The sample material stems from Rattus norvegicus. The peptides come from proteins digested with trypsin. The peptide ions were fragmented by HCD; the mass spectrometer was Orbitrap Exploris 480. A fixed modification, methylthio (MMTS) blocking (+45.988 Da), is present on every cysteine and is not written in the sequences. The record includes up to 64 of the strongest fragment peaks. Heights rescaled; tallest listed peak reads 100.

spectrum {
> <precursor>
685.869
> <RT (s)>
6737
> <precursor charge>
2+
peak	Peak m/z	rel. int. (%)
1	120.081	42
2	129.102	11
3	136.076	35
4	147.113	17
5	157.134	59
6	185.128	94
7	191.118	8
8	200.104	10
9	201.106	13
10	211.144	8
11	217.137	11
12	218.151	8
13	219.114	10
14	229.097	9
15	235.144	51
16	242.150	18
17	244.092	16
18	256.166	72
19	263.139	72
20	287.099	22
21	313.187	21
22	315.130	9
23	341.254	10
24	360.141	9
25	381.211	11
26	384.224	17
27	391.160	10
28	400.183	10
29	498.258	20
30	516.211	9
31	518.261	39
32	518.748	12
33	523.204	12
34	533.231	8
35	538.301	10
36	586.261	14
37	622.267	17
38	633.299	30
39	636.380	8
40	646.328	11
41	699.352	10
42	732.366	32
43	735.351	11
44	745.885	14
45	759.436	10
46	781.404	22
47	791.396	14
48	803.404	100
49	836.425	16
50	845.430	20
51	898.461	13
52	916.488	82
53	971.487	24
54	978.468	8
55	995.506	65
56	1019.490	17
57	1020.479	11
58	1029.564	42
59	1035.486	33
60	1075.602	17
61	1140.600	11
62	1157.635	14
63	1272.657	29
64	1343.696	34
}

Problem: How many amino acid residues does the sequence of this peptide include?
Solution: 11 residues long.

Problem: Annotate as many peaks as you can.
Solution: 147.113 -> y1 +K | 636.380 -> y5 | 898.461 -> y7 +CI | 995.506 -> y8 +P | 498.258 -> y8²⁺ | 263.139 -> b2 +VY | 622.267 -> b5 +IPC | 735.351 -> b6 +I | 129.102 -> y1-H2O | 978.468 -> y8-NH3 | 235.144 -> a2 | 360.141 -> int(IPC) | 523.204 -> int(YIPC) | 136.076 -> Y immonium

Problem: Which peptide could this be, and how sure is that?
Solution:
1. VYIPCIYVLNK | 0.99
Probable second peptide in the scan: IAALQAFADQLIAVDHYAK/3 at m/z 686.71, with 185.128 -> b2 | 218.151 -> y2 | 256.166 -> b3 | 381.211 -> y3 | 633.299 -> y5 | 732.366 -> y6 | 803.404 -> y7 | 916.488 -> y8 | 1157.635 -> y10 | 1272.657 -> y11 | 1343.696 -> y12